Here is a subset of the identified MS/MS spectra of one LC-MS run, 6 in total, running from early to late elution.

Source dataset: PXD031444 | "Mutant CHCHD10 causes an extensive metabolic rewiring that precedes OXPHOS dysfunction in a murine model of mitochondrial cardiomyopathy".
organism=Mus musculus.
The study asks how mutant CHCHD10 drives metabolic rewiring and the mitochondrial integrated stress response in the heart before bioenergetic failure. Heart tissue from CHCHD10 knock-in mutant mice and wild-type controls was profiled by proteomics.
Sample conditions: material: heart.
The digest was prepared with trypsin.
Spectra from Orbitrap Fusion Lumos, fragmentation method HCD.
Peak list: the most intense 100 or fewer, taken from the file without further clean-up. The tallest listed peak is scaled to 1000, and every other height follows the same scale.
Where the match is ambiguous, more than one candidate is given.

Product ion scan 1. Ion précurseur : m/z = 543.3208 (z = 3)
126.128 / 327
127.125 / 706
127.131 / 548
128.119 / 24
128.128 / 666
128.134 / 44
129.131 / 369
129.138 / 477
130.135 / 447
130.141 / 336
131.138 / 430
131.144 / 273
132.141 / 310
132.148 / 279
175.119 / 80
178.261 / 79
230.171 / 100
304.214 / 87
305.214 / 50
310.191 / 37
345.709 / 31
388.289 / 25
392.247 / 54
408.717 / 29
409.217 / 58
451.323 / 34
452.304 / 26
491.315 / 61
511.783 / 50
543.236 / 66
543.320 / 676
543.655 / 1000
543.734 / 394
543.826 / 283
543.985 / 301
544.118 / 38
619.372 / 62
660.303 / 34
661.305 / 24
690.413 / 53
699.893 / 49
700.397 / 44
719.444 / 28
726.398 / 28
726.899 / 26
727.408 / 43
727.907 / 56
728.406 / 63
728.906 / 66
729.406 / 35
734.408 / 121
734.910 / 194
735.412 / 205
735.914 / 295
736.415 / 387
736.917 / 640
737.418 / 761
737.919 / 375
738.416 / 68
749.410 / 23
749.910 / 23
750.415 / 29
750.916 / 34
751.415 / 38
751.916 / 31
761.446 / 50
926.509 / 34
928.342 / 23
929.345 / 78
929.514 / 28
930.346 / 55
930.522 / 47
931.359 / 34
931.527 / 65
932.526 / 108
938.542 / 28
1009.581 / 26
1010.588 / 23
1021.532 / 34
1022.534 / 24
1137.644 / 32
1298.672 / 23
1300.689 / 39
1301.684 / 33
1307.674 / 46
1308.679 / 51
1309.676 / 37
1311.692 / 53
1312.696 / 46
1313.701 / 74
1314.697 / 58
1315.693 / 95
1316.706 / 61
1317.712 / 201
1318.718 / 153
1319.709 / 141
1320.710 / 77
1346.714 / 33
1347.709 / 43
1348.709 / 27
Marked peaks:
175.119 → y1
304.214 → y2 2+
938.542 → y5
1009.581 → y6
1137.644 → y7
392.247 → b1
491.315 → b2
619.372 → b3
690.413 → b4
761.446 → b5
1021.532 → b7
727.408 → b8 2+
719.444 → y3-NH3
543.320 → precursor 3+
305.214 → tag ion
126.128 → tag reporter
127.125 → tag reporter
127.131 → tag reporter
128.128 → tag reporter
128.134 → tag reporter
129.131 → tag reporter
129.138 → tag reporter
130.135 → tag reporter
130.141 → tag reporter
131.138 → tag reporter
131.144 → tag reporter
132.141 → tag reporter
132.148 → tag reporter
543.655 → precursor 3+ 13C
543.985 → precursor 3+ 13C2
727.907 → b8 2+ 13C
728.406 → b8 2+ 13C2
728.906 → b8 2+ 13C3
1010.588 → y6 13C
1022.534 → b7 13C
Match: (tmtpro)-SVQAAMEK(tmtpro)R
Confidence: good, 90%
Lower-ranked matches: -
PTMs: a TMTpro tag on the N-terminus and a TMTpro tag on K8 | Monoisotopic mass: 1626.9373 Da | Error: +2.0 ppm | Explained intensity: 55% | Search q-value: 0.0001 | Species: Mus musculus | Order not shown by the fragments: M6-E7

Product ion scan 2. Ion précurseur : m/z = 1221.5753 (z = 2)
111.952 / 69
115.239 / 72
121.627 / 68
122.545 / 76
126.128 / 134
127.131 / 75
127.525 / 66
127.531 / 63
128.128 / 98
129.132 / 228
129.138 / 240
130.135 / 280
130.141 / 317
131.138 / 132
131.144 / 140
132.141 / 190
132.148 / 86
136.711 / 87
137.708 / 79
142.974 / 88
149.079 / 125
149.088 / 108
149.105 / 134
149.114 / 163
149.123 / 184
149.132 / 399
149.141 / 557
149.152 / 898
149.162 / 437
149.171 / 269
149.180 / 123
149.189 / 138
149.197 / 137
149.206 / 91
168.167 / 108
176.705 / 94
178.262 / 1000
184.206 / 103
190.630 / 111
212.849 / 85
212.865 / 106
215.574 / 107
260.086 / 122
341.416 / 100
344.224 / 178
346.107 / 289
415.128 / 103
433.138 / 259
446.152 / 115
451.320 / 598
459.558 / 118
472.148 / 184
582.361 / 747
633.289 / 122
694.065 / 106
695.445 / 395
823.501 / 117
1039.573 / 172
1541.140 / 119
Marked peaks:
451.320 → y1
582.361 → y2
695.445 → y3
823.501 → y4
1039.573 → y6
346.107 → b3
433.138 → b4
415.128 → b4-H2O
472.148 → b5-H2O
260.086 → int. DGS
126.128 → tag reporter
127.131 → tag reporter
128.128 → tag reporter
129.132 → tag reporter
129.138 → tag reporter
130.135 → tag reporter
130.141 → tag reporter
131.138 → tag reporter
131.144 → tag reporter
132.141 → tag reporter
132.148 → tag reporter
Match: (ac)-MDGSGEQLGSGGPTSSEQIMK(tmtpro)
Confidence: good, 90%
Lower-ranked matches: -
PTMs: acetylation on the N-terminus and a TMTpro tag on K21 | Monoisotopic mass: 2441.1375 Da | Error: -0.6 ppm | Explained intensity: 41% | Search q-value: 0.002 | Order not shown by the fragments: M1-G3, G5-S15, S16-E17

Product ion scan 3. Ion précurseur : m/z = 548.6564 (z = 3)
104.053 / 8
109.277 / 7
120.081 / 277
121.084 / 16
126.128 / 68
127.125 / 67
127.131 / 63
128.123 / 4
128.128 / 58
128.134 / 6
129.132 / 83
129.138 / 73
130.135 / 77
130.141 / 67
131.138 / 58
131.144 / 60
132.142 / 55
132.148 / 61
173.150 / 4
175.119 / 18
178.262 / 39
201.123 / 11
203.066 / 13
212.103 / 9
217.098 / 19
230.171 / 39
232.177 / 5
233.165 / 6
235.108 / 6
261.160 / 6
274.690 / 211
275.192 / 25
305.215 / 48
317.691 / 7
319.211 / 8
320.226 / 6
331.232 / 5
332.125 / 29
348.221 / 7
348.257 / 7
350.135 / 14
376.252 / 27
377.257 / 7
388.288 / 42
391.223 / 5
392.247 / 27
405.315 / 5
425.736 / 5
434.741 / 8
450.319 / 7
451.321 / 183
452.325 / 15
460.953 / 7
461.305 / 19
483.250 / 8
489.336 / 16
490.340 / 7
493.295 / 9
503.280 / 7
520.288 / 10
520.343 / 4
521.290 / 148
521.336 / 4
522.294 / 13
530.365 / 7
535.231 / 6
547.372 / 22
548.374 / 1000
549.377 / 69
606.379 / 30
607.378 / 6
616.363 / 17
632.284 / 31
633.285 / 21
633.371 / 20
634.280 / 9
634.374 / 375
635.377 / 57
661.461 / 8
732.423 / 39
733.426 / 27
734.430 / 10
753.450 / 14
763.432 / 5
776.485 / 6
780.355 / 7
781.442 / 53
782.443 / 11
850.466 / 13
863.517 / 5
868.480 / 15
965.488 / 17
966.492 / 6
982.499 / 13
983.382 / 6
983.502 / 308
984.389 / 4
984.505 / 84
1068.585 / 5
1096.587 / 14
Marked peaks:
451.321 → y1
274.690 → y2 2+
661.461 → y3
331.232 → y3 2+
776.485 → y4
863.517 → y5
392.247 → b1
521.290 → b2
634.374 → b3
781.442 → b4
868.480 → b5
983.502 → b6
1096.587 → b7
530.365 → y2-H2O
503.280 → b2-H2O
616.363 → b3-H2O
763.432 → b4-H2O
850.466 → b5-H2O
965.488 → b6-H2O
493.295 → a2
606.379 → a3
753.450 → a4
1068.585 → a7
203.066 → int. SD
217.098 → int. FS-H2O
233.165 → int. LF-CO
235.108 → int. FS
261.160 → int. LF
332.125 → int. FSD-H2O
350.135 → int. FSD
120.081 → F immonium
305.215 → tag ion
126.128 → tag reporter
127.125 → tag reporter
127.131 → tag reporter
128.123 → tag reporter
128.128 → tag reporter
128.134 → tag reporter
129.132 → tag reporter
129.138 → tag reporter
130.135 → tag reporter
130.141 → tag reporter
131.138 → tag reporter
131.144 → tag reporter
132.142 → tag reporter
132.148 → tag reporter
121.084 → F immonium 13C
275.192 → y2 2+ 13C
452.325 → y1 13C
522.294 → b2 13C
607.378 → a3 13C
635.377 → b3 13C
782.443 → b4 13C
966.492 → b6-H2O 13C
984.505 → b6 13C
Match: (tmtpro)-SELFSDLPK(tmtpro)
Confidence: firm, 99%
Lower-ranked matches: -
PTMs: a TMTpro tag on the N-terminus and a TMTpro tag on K9 | Monoisotopic mass: 1642.9427 Da | Error: +2.8 ppm | Explained intensity: 64% | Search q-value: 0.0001 | Species: Mus musculus | Order not shown by the fragments: none

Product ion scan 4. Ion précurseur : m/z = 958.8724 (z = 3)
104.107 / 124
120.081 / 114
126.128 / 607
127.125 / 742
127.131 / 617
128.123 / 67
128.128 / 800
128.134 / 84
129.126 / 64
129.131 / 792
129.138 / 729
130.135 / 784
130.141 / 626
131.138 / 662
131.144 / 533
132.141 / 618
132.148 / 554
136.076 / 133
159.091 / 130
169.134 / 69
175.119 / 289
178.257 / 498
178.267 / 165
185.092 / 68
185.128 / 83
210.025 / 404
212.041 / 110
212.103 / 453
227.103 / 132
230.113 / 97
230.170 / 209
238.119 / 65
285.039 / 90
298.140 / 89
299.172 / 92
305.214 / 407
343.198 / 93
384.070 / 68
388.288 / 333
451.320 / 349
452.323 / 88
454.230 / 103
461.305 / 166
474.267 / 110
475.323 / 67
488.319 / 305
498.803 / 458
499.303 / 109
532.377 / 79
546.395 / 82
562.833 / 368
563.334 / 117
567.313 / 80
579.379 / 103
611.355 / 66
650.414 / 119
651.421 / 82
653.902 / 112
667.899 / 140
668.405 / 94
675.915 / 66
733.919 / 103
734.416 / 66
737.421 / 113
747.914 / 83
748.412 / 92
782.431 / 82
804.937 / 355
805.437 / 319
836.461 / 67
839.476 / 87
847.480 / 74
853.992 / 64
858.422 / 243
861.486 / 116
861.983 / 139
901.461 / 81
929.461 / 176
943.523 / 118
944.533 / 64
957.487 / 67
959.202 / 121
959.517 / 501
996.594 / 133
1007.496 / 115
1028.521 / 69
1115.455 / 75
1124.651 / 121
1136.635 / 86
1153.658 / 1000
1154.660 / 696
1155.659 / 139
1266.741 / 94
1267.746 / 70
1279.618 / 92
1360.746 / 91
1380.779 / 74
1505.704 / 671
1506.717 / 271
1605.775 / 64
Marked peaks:
175.119 → y1
474.267 → y4
943.523 → y8
1153.658 → y10
1266.741 → y11
1380.779 → y12
996.594 → b4
498.803 → b4 2+
1124.651 → b5
562.833 → b5 2+
611.355 → b6 2+
667.899 → b7 2+
747.914 → b8 2+
804.937 → b9 2+
861.486 → b10 2+
1136.635 → y10-NH3
454.230 → int. DQPL
567.313 → int. PIENI
305.214 → tag ion
126.128 → tag reporter
127.125 → tag reporter
127.131 → tag reporter
128.123 → tag reporter
128.128 → tag reporter
128.134 → tag reporter
129.126 → tag reporter
129.131 → tag reporter
129.138 → tag reporter
130.135 → tag reporter
130.141 → tag reporter
131.138 → tag reporter
131.144 → tag reporter
132.141 → tag reporter
132.148 → tag reporter
499.303 → b4 2+ 13C
563.334 → b5 2+ 13C
668.405 → b7 2+ 13C
748.412 → b8 2+ 13C
805.437 → b9 2+ 13C
861.983 → b10 2+ 13C
944.533 → y8 13C
1154.660 → y10 13C
1155.659 → y10 13C2
1267.746 → y11 13C
Match: (tmtpro)-SK(tmtpro)GDQPLC(cam)NIPIENILAVER
Confidence: firm, 99%
Lower-ranked matches: -
PTMs: a TMTpro tag on the N-terminus, a TMTpro tag on K2 and carbamidomethylation on C8 | Monoisotopic mass: 2873.5930 Da | Error: +0.8 ppm | Explained intensity: 63% | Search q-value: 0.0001 | Species: Mus musculus | Order not shown by the fragments: S1-D4, P11-I12, E13-L16, A17-E19

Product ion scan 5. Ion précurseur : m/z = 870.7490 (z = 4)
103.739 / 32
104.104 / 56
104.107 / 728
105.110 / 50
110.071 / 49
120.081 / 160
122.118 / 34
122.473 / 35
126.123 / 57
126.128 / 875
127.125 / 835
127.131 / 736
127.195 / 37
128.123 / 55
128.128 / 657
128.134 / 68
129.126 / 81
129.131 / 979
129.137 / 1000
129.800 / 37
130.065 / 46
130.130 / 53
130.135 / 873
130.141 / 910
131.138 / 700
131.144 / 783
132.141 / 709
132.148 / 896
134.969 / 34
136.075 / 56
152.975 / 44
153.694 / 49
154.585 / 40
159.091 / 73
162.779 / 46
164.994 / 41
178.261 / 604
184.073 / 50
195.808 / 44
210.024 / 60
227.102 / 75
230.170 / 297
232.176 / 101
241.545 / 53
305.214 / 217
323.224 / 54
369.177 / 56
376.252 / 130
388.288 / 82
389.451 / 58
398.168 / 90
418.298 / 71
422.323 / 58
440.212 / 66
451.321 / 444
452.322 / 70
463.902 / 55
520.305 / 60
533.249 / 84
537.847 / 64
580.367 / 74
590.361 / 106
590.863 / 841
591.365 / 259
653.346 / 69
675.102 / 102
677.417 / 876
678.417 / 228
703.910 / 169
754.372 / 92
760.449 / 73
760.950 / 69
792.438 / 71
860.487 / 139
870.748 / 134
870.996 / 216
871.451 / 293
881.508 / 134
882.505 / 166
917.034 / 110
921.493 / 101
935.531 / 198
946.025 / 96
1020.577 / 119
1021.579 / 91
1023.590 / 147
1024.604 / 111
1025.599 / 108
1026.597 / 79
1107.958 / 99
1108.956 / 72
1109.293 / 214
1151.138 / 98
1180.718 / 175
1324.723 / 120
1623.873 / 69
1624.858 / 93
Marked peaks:
451.321 → y1
580.367 → y2
677.417 → y3
792.438 → y4
921.493 → y5
376.252 → b1
520.305 → b3
1180.718 → b6
590.863 → b6 2+
703.910 → b8 2+
760.449 → b9 2+
860.487 → b11 2+
917.034 → b12 2+
870.748 → precursor 4+
653.346 → int. PEIAEL
120.081 → F immonium
305.214 → tag ion
126.123 → tag reporter
126.128 → tag reporter
127.125 → tag reporter
127.131 → tag reporter
128.123 → tag reporter
128.128 → tag reporter
128.134 → tag reporter
129.126 → tag reporter
129.131 → tag reporter
129.137 → tag reporter
130.130 → tag reporter
130.135 → tag reporter
130.141 → tag reporter
131.138 → tag reporter
131.144 → tag reporter
132.141 → tag reporter
132.148 → tag reporter
452.322 → y1 13C
591.365 → b6 2+ 13C
678.417 → y3 13C
760.950 → b9 2+ 13C
870.996 → precursor 4+ 13C
Match: (tmtpro)-AGSLK(tmtpro)DPEIAELFFK(tmtpro)EDPEK(tmtpro)
Confidence: firm, 99%
Lower-ranked matches: -
PTMs: a TMTpro tag on the N-terminus, a TMTpro tag on K5, a TMTpro tag on K15 and a TMTpro tag on K20 | Monoisotopic mass: 3478.9706 Da | Error: -1.1 ppm | Explained intensity: 71% | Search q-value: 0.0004 | Species: Mus musculus | Order not shown by the fragments: G2-S3, L4-D6, P7-E8, A10-E11, F13-K15

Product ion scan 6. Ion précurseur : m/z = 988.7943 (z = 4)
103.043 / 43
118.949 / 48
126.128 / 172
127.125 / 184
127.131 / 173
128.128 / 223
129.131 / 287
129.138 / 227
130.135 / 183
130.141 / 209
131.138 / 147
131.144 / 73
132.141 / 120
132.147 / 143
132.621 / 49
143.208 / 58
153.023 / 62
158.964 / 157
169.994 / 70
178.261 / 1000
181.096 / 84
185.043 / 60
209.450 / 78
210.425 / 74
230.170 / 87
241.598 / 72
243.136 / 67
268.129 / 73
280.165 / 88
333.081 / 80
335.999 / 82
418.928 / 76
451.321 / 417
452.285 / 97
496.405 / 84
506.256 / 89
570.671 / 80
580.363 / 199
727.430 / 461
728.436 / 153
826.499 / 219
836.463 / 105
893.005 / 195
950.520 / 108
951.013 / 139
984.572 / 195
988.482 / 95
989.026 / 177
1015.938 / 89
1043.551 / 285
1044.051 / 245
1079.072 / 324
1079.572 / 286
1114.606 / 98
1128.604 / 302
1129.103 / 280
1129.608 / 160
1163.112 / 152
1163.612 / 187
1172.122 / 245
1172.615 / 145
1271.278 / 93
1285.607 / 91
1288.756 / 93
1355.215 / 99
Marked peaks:
451.321 → y1
580.363 → y2
727.430 → y3
826.499 → y4
984.572 → y6
452.285 → b1
836.463 → b10 2+
893.005 → b11 2+
950.520 → b12 2+
1043.551 → b14 2+
1079.072 → b15 2+
1128.604 → b16 2+
1172.122 → b17 2+
1163.112 → b17-H2O 2+
1355.215 → b21-H2O 2+
126.128 → tag reporter
127.125 → tag reporter
127.131 → tag reporter
128.128 → tag reporter
129.131 → tag reporter
129.138 → tag reporter
130.135 → tag reporter
130.141 → tag reporter
131.138 → tag reporter
131.144 → tag reporter
132.141 → tag reporter
132.147 → tag reporter
728.436 → y3 13C
951.013 → b12 2+ 13C
1044.051 → b14 2+ 13C
1079.572 → b15 2+ 13C
1129.103 → b16 2+ 13C
1129.608 → b16 2+ 13C2
1163.612 → b17-H2O 2+ 13C
1172.615 → b17 2+ 13C
Match: (tmtpro)-FNGSTEALDK(tmtpro)LDADAVSPTVSQLSAVFEK(tmtpro)
Confidence: good, 90%
Lower-ranked matches: -
PTMs: a TMTpro tag on the N-terminus, a TMTpro tag on K10 and a TMTpro tag on K29 | Monoisotopic mass: 3951.1299 Da | Error: +4.6 ppm | Explained intensity: 68% | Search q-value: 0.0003 | Species: Mus musculus | Order not shown by the fragments: N2-K10, A13-D14, P18-L23, S24-A25